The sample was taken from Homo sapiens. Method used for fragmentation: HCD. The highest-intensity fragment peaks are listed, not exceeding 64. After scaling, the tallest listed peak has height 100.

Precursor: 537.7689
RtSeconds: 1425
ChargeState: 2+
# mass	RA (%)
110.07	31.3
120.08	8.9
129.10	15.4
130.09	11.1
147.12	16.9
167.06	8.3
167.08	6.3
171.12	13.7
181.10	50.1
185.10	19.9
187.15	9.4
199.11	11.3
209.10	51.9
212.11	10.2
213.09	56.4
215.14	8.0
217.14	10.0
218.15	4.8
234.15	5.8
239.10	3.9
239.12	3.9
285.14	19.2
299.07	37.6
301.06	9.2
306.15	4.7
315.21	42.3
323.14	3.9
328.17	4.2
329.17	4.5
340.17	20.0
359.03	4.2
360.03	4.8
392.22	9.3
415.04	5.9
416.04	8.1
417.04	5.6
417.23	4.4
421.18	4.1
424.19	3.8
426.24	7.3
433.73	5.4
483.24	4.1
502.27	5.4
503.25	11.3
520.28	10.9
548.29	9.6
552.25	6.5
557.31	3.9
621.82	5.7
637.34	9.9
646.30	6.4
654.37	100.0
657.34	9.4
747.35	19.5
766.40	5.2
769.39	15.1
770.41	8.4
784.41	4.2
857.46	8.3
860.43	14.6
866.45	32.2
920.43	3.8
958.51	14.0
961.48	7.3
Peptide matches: {"[Gln->pyro-Glu]-QPPDPNQPAK": "almost certain"}
Precursor mass error: +8.4 ppm
Explained intensity: 56%
Cleavages seen: 7 of 9
Protein: Dematin (DMTN, Q08495)
Residues: 177-186
Species: Homo sapiens
Precursor neutral mass: 1073.523 Da
Ion assignments: y1-H2O = 129.10; y1-NH3 = 130.09; y1 = 147.12; a2 = 181.10; internal PD-CO = 185.10; b2 = 209.10; internal PN = 212.11; internal PD = 213.09; y2 = 218.15; b3 = 306.15; y3 = 315.21; internal PNQ = 340.17; b4 = 421.18; internal PDPN = 424.19; y4-NH3 = 426.24; y8^2 = 433.73; internal PDPNQ = 552.25; y5 = 557.31; y6-NH3 = 637.34; y6 = 654.37; y7 = 769.39; y8 = 866.45